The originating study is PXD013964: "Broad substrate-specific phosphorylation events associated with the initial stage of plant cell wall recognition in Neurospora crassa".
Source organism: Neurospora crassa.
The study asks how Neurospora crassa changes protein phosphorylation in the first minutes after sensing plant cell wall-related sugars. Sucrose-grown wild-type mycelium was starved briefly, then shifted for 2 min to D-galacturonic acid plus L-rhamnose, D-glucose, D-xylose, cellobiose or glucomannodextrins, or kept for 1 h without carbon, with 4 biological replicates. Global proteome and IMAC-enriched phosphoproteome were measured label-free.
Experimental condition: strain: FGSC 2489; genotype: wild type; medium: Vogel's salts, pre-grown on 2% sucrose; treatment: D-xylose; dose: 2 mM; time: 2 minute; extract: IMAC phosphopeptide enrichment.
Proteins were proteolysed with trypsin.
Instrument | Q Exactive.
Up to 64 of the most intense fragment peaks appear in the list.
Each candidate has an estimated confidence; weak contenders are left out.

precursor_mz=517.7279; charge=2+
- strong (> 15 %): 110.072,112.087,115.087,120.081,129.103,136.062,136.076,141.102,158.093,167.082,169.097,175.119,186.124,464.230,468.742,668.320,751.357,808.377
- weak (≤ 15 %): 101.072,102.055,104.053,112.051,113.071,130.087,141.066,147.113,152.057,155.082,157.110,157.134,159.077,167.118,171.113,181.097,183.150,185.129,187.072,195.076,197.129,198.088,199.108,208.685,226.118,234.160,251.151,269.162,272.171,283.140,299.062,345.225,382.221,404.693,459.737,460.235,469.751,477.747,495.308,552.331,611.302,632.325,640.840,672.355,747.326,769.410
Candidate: KGT(ph)GFSMAR (prob. 0.99)
PTMs: phosphorylation on T3 | Chemical formula: C40H68N13O15PS | Precursor error: -0.4 ppm | Share of listed intensity explained: 40% | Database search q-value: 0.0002 | From protein: Uncharacterized protein (NCU04268, Q1K7I0) | Residues: 392-400 | Species: Neurospora crassa | Observed mass: 1033.441 Da | Residues the ladder does not order: K1-G2, S6-A8
Explained peaks:
175.119,y1
464.230,y4
611.302,y5
668.320,y6
186.124,b2
157.110,y1-18
158.093,y1-17
751.357,y7-98
808.377,y8-98
404.693,y8-98^2
169.097,b2-17
269.162,b3-98
468.742,precursor-98^2
104.053,immonium M
112.087,immonium R-17
120.081,immonium F